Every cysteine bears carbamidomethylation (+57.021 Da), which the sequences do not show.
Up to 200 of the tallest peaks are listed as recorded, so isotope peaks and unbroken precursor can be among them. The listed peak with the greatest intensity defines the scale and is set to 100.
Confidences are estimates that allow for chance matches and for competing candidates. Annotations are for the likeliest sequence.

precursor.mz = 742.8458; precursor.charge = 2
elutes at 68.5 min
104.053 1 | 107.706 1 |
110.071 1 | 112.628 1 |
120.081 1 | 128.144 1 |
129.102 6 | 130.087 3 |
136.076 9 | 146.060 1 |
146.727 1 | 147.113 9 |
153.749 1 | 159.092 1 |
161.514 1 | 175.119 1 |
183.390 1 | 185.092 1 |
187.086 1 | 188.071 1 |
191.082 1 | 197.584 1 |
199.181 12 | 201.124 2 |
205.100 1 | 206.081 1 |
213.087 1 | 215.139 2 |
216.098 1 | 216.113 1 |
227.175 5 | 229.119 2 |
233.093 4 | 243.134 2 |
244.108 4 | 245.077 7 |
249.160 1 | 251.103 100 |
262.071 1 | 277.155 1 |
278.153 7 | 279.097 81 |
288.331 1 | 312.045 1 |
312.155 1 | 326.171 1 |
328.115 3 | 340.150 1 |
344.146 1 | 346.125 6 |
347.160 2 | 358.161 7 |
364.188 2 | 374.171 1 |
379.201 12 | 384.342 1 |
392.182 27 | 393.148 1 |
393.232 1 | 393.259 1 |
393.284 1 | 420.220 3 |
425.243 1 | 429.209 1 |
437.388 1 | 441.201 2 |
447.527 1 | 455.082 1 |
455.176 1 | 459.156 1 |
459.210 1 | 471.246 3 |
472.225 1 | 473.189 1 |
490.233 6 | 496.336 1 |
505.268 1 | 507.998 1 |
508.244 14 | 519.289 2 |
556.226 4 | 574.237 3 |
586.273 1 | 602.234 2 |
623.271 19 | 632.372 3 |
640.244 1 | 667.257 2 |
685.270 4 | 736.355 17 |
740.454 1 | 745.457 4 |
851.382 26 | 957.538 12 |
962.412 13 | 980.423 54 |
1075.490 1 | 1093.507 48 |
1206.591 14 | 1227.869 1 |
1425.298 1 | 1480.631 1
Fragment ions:
y1	147.11
y2	278.15
y3	379.20
y4	508.24
y5	623.27
y6	736.36
y7	851.38
y8	980.42
y9	1093.51
y10	1206.59
b2	279.10
b3	392.18
b4	505.27
y1-H2O	129.10
y1-NH3	130.09
y4-H2O	490.23
y8-H2O	962.41
y9-H2O	1075.49
b3-H2O	374.17
a2	251.10
a3	364.19
int(LL-CO)	199.18
int(DI-CO)	201.12
int(LE-CO)	215.14
int(LL)	227.18
int(DI)	229.12
int(LE)	243.13
int(ED)	245.08
int(YL-CO)	249.16
int(YL)	277.16
int(DET-H2O)	328.12
int(LED-H2O)	340.15
int(DID)	344.15
int(DET)	346.13
int(LED)	358.16
int(IDET)	459.21
int(LLED)	471.25
int(EDID)	473.19
immonium M	104.05
immonium Y	136.08
Best match: DYLLEDIDETMK 0.99
PTMs: none | Error: +1.2 ppm | Backbone bonds with an ion: 10 of 11 | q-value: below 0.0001 | Observed mass: 1483.677 Da
Probable co-eluting peptide: GWVTQIATNATQPDLLVSASR/3 at m/z 743.40, with y1 175.12, b2 244.11, y4 420.22, y5 519.29, y6 632.37, y7 745.46, y9 957.54

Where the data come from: Species: Schistosoma mansoni. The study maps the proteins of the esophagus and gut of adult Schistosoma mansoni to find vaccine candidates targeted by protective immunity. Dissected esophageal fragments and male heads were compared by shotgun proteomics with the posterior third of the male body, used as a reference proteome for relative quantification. Sample details: material: esophageal fragment; time: adult, 45 days after mouse infection. The proteins had been digested by trypsin.